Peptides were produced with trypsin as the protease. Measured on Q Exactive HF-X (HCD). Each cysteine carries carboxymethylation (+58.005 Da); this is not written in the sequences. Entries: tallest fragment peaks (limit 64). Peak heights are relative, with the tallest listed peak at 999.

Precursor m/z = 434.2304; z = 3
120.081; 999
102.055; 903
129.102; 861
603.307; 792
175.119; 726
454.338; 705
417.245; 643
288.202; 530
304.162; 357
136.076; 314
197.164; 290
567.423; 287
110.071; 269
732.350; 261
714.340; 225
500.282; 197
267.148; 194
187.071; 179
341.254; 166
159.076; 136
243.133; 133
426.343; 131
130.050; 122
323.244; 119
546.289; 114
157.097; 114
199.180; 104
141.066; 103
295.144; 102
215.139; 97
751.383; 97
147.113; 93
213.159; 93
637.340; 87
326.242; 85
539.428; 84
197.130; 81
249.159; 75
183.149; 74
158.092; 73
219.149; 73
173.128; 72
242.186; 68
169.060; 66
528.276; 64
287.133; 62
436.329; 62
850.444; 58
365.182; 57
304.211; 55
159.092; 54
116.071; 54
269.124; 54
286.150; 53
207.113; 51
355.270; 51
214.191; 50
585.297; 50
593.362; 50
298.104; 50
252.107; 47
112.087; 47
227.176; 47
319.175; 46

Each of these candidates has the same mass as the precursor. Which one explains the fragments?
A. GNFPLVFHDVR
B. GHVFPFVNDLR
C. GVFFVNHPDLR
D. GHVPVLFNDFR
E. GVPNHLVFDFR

C
The b and y ion matches total 1 for A, 2 for B, 9 for C, 1 for D and 2 for E.

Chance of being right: 0.99
Fragment matches:
110.071	immonium H
112.087	immonium R-NH3
120.081	immonium F
129.102	a(2)
157.097	b(2)
158.092	y(1)-NH3
175.119	y(1)
288.202	y(2)
304.162	b(3)
319.175	y(5)++
500.282	y(4)
637.340	y(5)
751.383	y(6)
850.444	y(7)